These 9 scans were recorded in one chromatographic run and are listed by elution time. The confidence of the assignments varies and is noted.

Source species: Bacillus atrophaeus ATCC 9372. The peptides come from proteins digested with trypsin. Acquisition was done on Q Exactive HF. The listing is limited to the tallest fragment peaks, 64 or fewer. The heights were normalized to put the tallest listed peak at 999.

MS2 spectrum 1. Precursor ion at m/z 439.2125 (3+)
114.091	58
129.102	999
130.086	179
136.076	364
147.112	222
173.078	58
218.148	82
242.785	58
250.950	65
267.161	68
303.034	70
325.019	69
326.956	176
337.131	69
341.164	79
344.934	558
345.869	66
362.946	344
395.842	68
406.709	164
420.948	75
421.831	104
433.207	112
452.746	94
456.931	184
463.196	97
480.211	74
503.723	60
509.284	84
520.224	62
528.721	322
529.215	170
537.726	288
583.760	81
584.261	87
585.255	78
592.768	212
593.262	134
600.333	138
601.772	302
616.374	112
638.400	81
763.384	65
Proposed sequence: LKDASKEDIMK + a calcium ion in place of two protons (+37.947 Da) (site open)
Reliability: 0.90
Protein: Glycerol dehydrogenase (gldA, A0ABM5LTC0)
Position in protein: 350-360
Species: Bacillus atrophaeus
What each peak is: 129.102 is y1-18, 130.086 is y1-17, 147.112 is y1, 337.131 is y5^2, 433.207 is parent-18^3, 463.196 is b8^2, 480.211 is y8^2, 528.721 is y9-18^2, 529.215 is y9-17^2, 537.726 is y9^2, 585.255 is b10^2, 592.768 is y10-18^2, 593.262 is y10-17^2, 601.772 is y10^2

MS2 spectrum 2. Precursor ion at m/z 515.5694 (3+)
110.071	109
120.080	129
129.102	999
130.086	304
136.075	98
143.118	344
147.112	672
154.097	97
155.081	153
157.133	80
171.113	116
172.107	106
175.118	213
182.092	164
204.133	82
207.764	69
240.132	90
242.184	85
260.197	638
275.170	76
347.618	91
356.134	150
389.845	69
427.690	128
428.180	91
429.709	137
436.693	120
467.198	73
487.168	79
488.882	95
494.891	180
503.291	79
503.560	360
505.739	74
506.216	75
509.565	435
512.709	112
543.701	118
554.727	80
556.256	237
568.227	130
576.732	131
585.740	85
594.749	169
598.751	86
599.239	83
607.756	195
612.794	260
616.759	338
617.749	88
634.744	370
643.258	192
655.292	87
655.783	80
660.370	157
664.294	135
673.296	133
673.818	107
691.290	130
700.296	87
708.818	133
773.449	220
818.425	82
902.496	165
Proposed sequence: QAIGSTDAMKEDLK with a calcium ion in place of two protons (+37.947 Da) (unlocalised)
Reliability: 0.90
Protein: Trigger factor (tig, A0ABM5LZT8)
Position in protein: 399-412
Species: Bacillus atrophaeus
What each peak is: 129.102 is y1-18, 130.086 is y1-17, 143.118 is IG-28 internal, 147.112 is y1, 171.113 is IG internal, 172.107 is a2, 182.092 is b2-18, 242.184 is y2-18, 260.197 is y2, 427.690 is y7-18^2, 428.180 is y7-17^2, 436.693 is y7^2, 509.565 is parent-18^3, 576.732 is b11-18^2, 585.740 is b11^2, 607.756 is y11-18^2, 616.759 is y11^2, 634.744 is b12-17^2, 643.258 is b12^2, 664.294 is y12-18^2, 673.296 is y12^2, 691.290 is b13-17^2, 700.296 is y13-17^2, 708.818 is y13^2

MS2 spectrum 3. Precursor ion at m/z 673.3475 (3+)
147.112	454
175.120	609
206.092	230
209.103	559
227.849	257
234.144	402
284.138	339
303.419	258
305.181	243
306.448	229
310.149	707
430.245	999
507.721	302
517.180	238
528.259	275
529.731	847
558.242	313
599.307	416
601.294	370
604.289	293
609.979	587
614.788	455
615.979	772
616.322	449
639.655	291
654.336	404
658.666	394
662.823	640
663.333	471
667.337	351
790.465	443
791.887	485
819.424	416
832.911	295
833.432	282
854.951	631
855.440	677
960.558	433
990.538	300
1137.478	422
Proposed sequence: TAHAGVEPEKGISAITIASK + a calcium ion in place of two protons (+37.947 Da) (site open)
Reliability: 0.40
What each peak is: 147.112 is y1, 234.144 is y2, 305.181 is y3, 310.149 is b3, 529.731 is b10^2, 558.242 is b11^2, 614.788 is b12^2, 615.979 is y18^3, 667.337 is parent-18^3, 790.465 is y8, 791.887 is b16-18^2, 819.424 is y16^2

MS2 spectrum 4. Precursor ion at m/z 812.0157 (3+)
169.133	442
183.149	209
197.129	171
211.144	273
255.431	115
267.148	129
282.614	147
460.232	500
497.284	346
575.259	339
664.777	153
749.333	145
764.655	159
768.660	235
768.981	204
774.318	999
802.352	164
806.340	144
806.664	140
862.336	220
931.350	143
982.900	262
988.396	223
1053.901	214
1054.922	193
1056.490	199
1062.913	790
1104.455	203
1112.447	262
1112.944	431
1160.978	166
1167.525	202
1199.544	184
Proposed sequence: IPVC[+57.0215]GAISSYNAESEKDDMGPR plus a calcium ion in place of two protons (+37.947 Da), site not determined
Reliability: 0.40
What each peak is: 183.149 is a2, 211.144 is b2, 460.232 is y4, 575.259 is y5, 774.318 is y21^3, 806.340 is parent-17^3, 862.336 is y15^2, 982.900 is y18^2, 1053.901 is y19-18^2, 1062.913 is y19^2, 1112.447 is y20^2, 1112.944 is y20^2 iso1, 1160.978 is y21^2

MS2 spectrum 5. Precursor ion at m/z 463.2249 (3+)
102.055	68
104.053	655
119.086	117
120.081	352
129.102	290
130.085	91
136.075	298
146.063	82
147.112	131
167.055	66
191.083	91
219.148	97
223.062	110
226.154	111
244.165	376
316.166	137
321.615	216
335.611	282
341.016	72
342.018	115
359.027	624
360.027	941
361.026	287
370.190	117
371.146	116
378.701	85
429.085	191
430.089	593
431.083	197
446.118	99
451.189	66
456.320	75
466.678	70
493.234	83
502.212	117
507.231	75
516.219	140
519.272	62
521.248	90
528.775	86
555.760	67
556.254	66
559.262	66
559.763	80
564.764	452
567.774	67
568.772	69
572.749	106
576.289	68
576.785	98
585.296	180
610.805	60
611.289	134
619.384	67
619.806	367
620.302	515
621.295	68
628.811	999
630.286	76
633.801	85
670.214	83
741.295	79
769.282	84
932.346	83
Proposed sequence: MSNGLEVYVLPK, carrying a calcium ion in place of two protons (+37.947 Da) at an undetermined site
Reliability: 0.90
Protein: Processing protease (BATR1942_06235, A0ABM5LWW2)
Position in protein: 19-30
Species: Bacillus atrophaeus
What each peak is: 104.053 is Imm-M, 129.102 is y1-18, 130.085 is y1-17, 136.075 is Imm-Y, 147.112 is y1, 191.083 is a2, 226.154 is y2-18, 244.165 is y2, 456.320 is y4, 519.272 is y9-18^2, 576.289 is y10-18^2, 576.785 is y10-17^2, 585.296 is y10^2, 619.384 is y5, 619.806 is y11-18^2, 620.302 is y11-17^2, 628.811 is y11^2, 670.214 is b6, 769.282 is b7, 932.346 is b8

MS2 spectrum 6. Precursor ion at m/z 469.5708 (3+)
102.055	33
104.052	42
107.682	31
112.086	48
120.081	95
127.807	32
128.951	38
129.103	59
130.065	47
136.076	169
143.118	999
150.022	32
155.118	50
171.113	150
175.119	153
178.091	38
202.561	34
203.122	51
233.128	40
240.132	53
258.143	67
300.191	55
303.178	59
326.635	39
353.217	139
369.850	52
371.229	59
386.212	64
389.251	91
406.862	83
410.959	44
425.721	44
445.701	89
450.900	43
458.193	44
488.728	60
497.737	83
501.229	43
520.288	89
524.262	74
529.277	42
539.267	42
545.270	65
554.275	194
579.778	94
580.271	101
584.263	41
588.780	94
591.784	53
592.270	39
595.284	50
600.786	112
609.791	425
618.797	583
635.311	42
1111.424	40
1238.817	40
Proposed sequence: not identified

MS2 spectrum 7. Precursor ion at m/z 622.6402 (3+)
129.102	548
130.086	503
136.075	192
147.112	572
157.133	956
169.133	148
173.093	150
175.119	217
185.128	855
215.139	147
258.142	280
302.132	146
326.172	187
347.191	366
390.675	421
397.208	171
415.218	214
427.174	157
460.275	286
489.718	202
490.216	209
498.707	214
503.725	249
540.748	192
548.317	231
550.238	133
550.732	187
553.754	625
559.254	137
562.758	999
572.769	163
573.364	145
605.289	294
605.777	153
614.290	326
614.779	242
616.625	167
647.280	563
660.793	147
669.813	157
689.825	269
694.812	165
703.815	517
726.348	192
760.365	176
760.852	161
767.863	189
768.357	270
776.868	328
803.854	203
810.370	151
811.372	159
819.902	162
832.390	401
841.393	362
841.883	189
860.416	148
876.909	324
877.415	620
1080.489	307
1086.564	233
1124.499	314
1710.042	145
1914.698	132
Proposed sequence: LAETLVDPETGEILAEK plus a calcium ion in place of two protons (+37.947 Da), site not determined
Reliability: 0.90
Protein: DNA-directed RNA polymerase subunit beta (rpoB, A0ABM5M3Q1)
Position in protein: 290-306
Species: Bacillus atrophaeus
What each peak is: 129.102 is y1-18, 130.086 is y1-17, 147.112 is y1, 157.133 is a2, 185.128 is b2, 215.139 is TL internal, 258.142 is y2-18, 302.132 is AET internal, 347.191 is y3, 397.208 is b4-18, 415.218 is b4, 460.275 is y4, 573.364 is y5, 616.625 is parent-18^3, 660.793 is y12-18^2, 669.813 is y12^2, 726.348 is y13^2, 767.863 is y14-18^2, 768.357 is y14-17^2, 776.868 is y14^2, 832.390 is y15-18^2, 841.393 is y15^2, 876.909 is y16^2, 877.415 is y16^2 iso1, 1086.564 is y10

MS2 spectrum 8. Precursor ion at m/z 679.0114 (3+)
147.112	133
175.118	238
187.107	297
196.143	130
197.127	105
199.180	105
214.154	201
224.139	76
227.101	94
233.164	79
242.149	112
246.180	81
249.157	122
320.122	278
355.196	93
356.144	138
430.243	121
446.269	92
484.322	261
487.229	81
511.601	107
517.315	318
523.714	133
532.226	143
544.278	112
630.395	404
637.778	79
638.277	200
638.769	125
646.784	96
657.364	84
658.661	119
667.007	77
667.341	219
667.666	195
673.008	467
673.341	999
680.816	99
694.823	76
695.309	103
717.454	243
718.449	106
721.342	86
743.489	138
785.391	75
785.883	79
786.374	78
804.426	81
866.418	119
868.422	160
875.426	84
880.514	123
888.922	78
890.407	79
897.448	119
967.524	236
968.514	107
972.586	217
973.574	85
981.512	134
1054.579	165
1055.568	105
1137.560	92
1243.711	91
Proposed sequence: QIFDVHGLDTQIIAASIR plus a calcium ion in place of two protons (+37.947 Da), site not determined
Reliability: 0.40
What each peak is: 175.118 is y1, 214.154 is a2, 224.139 is b2-18, 242.149 is b2, 446.269 is y4, 517.315 is y5, 523.714 is b9-17^2, 532.226 is b9^2, 630.395 is y6, 637.778 is b11-18^2, 638.277 is b11-17^2, 646.784 is b11^2, 673.008 is parent-18^3, 673.341 is parent-17^3, 694.823 is b12-17^2, 743.489 is y7, 786.374 is b14-18^2, 888.922 is y16-17^2, 897.448 is y16^2, 972.586 is y9

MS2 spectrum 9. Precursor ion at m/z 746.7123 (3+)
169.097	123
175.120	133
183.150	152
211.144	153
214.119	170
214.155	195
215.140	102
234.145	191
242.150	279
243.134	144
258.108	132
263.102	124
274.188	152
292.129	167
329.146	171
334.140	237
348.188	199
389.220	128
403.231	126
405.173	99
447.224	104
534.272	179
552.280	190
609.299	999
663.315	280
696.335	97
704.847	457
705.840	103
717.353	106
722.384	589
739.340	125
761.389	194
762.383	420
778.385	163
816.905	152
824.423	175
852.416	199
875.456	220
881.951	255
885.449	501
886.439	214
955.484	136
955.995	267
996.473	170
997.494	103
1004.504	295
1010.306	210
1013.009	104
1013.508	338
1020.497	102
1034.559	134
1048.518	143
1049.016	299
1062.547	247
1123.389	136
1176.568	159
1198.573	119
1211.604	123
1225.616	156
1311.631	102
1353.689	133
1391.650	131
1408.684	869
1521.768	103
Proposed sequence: unassigned